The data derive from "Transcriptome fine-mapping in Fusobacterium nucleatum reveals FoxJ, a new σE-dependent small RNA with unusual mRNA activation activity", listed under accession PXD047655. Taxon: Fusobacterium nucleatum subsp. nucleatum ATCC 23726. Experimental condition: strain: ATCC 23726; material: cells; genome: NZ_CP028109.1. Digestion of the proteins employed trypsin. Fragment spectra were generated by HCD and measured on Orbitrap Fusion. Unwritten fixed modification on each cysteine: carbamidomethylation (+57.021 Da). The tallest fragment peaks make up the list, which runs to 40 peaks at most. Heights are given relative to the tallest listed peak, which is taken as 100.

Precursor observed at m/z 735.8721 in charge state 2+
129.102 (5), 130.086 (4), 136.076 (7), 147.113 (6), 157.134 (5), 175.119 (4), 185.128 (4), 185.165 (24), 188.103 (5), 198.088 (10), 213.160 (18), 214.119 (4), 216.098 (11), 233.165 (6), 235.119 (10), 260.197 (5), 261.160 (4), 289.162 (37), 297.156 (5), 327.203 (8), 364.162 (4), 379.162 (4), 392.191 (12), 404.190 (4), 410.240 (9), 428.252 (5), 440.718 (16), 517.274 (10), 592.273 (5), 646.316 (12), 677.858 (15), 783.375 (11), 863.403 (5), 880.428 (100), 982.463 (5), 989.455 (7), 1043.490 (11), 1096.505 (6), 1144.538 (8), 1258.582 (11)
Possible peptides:
  LVNTYPHELDGGR, probability 0.99
Formula: C64H99N19O21; Precursor error: +2.3 ppm; Explained intensity: 83%; Backbone bonds with an ion: 10 of 12; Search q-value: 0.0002; Source protein: ABC transporter, ATP-binding protein (oppF4, D5RBU9); Location: 142-154; Protein's organism: Fusobacterium nucleatum; Observed mass: 1469.730 Da; Stretches of unproven order: L1-V2
Peak assignments: Y immonium 136.076; y1 175.119; a2 185.165; int NT-CO 188.103; int NT-H2O 198.088; b2 213.160; int VN 214.119; int NT 216.098; int PH 235.119; y3 289.162; b3 327.203; int PHE 364.162; int NTY 379.162; y7²⁺ 392.191; y4 404.190; b4-H2O 410.240; b4 428.252; y8²⁺ 440.718; y5 517.274; int PHELD 592.273; y6 646.316; y7 783.375; y8-NH3 863.403; y8 880.428; y9 1043.490; y10 1144.538; y11 1258.582